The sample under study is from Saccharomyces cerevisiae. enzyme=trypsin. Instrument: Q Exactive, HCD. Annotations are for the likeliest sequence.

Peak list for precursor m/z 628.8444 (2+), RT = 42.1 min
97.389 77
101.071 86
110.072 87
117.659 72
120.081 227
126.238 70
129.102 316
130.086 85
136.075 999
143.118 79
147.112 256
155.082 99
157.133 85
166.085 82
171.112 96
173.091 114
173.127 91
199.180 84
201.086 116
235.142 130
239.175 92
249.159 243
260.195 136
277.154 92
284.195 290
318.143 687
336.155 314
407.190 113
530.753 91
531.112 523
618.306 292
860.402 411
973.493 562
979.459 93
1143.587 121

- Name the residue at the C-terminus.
  K, lysine.

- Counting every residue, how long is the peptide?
  Residue count: 11.

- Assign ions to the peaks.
  147.112: y1, 260.195: y2, 618.306: y5, 860.402: y7, 973.493: y8, 1143.587: y10, 171.112: b2, 284.195: b3, 129.102: y1-H2O, 130.086: y1-NH3, 143.118: a2, 101.071: immonium Q

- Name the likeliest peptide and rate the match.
  IGILNQDQDLK, confident

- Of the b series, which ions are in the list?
  b2 and b3.

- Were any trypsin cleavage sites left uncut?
  No.